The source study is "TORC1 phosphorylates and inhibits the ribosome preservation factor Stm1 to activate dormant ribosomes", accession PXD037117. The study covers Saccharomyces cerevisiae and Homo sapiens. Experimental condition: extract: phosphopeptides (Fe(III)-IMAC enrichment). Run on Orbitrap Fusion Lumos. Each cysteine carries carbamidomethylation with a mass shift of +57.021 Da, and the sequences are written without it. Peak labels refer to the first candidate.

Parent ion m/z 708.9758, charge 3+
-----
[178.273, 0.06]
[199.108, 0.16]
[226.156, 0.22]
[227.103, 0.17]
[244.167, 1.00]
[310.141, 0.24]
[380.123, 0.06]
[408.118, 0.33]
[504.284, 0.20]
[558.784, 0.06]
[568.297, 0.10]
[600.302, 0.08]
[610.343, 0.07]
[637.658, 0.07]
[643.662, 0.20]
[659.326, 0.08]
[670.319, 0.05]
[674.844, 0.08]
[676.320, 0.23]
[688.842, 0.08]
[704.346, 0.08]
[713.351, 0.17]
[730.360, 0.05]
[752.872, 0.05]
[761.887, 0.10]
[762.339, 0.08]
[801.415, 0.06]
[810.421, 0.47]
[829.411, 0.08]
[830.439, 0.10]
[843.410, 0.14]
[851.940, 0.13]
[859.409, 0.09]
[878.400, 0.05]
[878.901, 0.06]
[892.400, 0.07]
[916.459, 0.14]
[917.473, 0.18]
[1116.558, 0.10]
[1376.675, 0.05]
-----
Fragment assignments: -
Interpretation: no confident match